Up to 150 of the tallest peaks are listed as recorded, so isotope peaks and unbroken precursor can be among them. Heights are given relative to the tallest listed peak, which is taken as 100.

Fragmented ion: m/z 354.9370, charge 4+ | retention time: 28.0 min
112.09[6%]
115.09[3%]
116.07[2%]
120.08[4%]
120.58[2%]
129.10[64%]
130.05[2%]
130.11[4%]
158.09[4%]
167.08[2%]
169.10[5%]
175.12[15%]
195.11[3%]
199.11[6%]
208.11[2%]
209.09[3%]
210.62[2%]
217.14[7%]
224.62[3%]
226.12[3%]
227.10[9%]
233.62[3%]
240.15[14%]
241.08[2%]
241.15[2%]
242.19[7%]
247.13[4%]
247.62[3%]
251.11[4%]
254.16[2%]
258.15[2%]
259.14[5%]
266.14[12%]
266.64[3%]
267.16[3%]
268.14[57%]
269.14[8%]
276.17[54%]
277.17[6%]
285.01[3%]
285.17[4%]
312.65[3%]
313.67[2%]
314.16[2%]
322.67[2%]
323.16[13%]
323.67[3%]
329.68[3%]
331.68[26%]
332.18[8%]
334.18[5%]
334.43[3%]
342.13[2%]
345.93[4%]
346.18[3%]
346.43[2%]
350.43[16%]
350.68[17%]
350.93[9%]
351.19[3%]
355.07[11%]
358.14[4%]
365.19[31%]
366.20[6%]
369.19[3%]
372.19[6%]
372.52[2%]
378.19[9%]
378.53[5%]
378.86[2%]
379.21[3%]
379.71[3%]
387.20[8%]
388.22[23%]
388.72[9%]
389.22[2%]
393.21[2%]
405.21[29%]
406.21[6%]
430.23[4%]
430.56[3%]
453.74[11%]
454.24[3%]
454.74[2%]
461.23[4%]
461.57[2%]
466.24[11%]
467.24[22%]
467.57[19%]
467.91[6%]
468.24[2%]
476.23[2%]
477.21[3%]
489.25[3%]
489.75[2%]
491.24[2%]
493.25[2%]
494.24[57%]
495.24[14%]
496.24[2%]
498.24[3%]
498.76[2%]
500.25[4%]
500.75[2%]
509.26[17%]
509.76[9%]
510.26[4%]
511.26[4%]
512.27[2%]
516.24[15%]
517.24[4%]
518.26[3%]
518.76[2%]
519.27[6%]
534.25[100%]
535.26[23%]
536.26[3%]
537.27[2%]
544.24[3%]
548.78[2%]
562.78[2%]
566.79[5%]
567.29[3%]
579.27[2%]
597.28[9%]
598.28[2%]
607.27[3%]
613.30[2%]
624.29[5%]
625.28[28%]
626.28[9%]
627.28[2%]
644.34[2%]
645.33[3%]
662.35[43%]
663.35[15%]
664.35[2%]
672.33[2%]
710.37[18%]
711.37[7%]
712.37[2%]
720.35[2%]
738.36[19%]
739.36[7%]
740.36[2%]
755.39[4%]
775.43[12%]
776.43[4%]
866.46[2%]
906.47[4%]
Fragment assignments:
112.09,Imm-R-NH3
158.09,y1-NH3
175.12,y1
199.11,internal-PE-CO
209.09,internal-PE-H2O
227.10,internal-PE
242.19,internal-LK
247.13,b4-H2O++
247.62,b4-NH3++
254.16,internal-RP
258.15,y2-H2O
259.14,y2-NH3
267.16,b2-H2O
268.14,b2-NH3
269.14,b2-NH3 iso1
276.17,y2
277.17,y2 iso1
285.17,b2
312.65,b5-H2O++
322.67,y5-H2O++
323.16,y5-NH3++
323.67,y5-NH3++ iso1
331.68,y5++
332.18,y5++ iso1
350.43,precursor-H2O++++
350.68,precursor-NH3++++
350.93,precursor-NH3++++ iso1
351.19,precursor-NH3++++ iso2
358.14,internal-PEM
365.19,b3-NH3
366.20,b3-NH3 iso1
369.19,b6-H2O++
378.19,b6++
379.21,y6-H2O++
379.71,y6-H2O++ iso1
387.20,y3-H2O
388.22,y6++
388.72,y6++ iso1
389.22,y6++ iso2
405.21,y3
406.21,y3 iso1
430.23,y10+++
430.56,y10+++ iso1
453.74,y7++
454.24,y7++ iso1
454.74,y7++ iso2
493.25,b4-H2O
494.24,b4-NH3
495.24,b4-NH3 iso1
496.24,b4-NH3 iso2
509.26,y8-H2O++
509.76,y8-H2O++ iso1
510.26,y8-H2O++ iso2
511.26,b4
512.27,b4 iso1
516.24,y4-H2O
517.24,y4-H2O iso1
518.26,y8++
518.76,y8++ iso1
534.25,y4
535.26,y4 iso1
536.26,y4 iso2
562.78,b9-NH3++
566.79,y9++
567.29,y9++ iso1
613.30,b10-NH3++
624.29,b5-H2O
625.28,b5-NH3
626.28,b5-NH3 iso1
627.28,b5-NH3 iso2
644.34,y5-H2O
645.33,y5-NH3
662.35,y5
663.35,y5 iso1
664.35,y5 iso2
738.36,b6-NH3
739.36,b6-NH3 iso1
755.39,b6
775.43,y6
776.43,y6 iso1
866.46,b7-NH3
906.47,y7
Sequence: QRPEMLKEETR
Chance of being right: 99%
PTMs: none
Precursor error: -0.1 ppm
Explained intensity: 72%
Protein: CUE domain-containing protein 2 (CUEDC2, Q9H467)
Location: 115-125
Species: Homo sapiens
Stretches of unproven order: none

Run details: Organism: Homo sapiens. Fragment ions were generated by HCD.